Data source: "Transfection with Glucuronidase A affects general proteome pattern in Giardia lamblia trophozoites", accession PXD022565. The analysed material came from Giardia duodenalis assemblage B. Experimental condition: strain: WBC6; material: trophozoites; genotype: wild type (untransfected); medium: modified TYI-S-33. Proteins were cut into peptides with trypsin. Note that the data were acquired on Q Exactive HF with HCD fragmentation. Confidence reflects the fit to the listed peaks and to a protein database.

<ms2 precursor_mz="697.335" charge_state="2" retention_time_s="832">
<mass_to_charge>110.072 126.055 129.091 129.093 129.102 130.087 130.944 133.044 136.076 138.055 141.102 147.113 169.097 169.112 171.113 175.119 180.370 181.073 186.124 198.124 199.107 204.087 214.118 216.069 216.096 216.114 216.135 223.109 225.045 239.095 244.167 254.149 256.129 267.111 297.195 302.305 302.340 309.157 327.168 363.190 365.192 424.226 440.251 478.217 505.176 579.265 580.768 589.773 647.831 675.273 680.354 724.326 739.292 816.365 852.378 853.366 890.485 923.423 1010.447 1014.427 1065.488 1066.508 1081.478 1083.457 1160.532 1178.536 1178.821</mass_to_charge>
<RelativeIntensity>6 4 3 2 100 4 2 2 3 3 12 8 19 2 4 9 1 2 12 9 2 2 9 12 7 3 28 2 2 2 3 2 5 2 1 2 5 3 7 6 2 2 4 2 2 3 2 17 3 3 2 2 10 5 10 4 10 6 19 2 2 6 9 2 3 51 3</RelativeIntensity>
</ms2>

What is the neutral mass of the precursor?
The neutral mass is 1392.655 Da, from (m/z − 1.00728) × 2.

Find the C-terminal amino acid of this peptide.
The residue is lysine (K).

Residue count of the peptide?
It contains 13 residues.

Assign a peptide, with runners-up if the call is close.
SKPASALC[Carbamidomethyl]TDSEK
Estimated probability: 0.99
Not ruled out: none close

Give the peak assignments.
y(1)-H2O = 129.102, y(1)-NH3 = 130.087, imm C(cam) = 133.044, y(1) = 147.113, b(2)-H2O = 198.124, b(2)-NH3 = 199.107, b(2) = 216.135, PAS internal = 256.129, KPA internal = 297.195, PASA internal = 327.168, y(3) = 363.190, PASAL internal = 440.251, y(4) = 478.217, y(5) = 579.265, y(11)-H2O++ = 580.768, y(11)++ = 589.773, y(6) = 739.292, y(7) = 852.378, y(8) = 923.423, y(9) = 1010.447, y(10) = 1081.478, y(11)-H2O = 1160.532, y(11) = 1178.536

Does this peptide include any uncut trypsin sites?
No missed sites.